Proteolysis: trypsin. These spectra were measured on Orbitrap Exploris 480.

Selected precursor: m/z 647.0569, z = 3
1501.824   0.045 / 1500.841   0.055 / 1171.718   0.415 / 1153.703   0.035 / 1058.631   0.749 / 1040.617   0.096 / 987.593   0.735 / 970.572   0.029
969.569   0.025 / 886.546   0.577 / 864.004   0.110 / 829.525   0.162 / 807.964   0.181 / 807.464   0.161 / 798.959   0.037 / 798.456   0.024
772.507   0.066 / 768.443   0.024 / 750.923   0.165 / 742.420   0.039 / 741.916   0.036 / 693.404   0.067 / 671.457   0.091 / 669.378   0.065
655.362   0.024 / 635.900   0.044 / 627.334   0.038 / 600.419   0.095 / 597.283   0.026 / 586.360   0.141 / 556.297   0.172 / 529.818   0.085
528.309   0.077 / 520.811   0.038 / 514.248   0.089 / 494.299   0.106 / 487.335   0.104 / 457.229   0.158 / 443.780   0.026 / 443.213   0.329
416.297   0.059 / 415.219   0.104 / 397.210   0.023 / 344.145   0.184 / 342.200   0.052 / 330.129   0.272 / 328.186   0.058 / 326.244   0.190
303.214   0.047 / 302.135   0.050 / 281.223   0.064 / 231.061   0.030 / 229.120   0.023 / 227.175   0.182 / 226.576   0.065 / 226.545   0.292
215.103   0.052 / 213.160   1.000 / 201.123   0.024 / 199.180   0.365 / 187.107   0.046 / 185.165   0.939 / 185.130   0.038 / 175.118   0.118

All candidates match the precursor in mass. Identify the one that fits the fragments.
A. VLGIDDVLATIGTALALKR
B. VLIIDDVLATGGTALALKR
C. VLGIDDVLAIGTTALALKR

The answer is B. Ion matches (b and y): 10 for A, 26 for B and 9 for C.

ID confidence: 0.99
Fragment assignments: 175.118 -> y1 | 303.214 -> y2 | 416.297 -> y3 | 487.335 -> y4 | 600.419 -> y5 | 671.457 -> y6 | 772.507 -> y7 | 829.525 -> y8 | 886.546 -> y9 | 443.780 -> y9²⁺ | 987.593 -> y10 | 494.299 -> y10²⁺ | 1058.631 -> y11 | 529.818 -> y11²⁺ | 1171.718 -> y12 | 586.360 -> y12²⁺ | 635.900 -> y13²⁺ | 693.404 -> y14²⁺ | 1500.841 -> y15 | 750.923 -> y15²⁺ | 807.464 -> y16²⁺ | 864.004 -> y17²⁺ | 213.160 -> b2 | 326.244 -> b3 | 669.378 -> b6 | 768.443 -> b7 | 970.572 -> y10-NH3 | 1040.617 -> y11-H2O | 520.811 -> y11-H2O²⁺ | 1153.703 -> y12-H2O | 741.916 -> y15-H2O²⁺ | 798.456 -> y16-H2O²⁺ | 798.959 -> y16-NH3²⁺ | 185.165 -> a2 | 185.130 -> int. LA | 187.107 -> int. DV-CO | 199.180 -> int. LI-CO | 201.123 -> int. ID-CO | 215.103 -> int. DV | 227.175 -> int. LI | 229.120 -> int. ID | 231.061 -> int. DD | 328.186 -> int. DVL | 330.129 -> int. DDV | 342.200 -> int. IID | 344.145 -> int. IDD | 443.213 -> int. IDDV | 457.229 -> int. IIDD | 742.420 -> y15-H2O²⁺ iso1 | 807.964 -> y16²⁺ iso1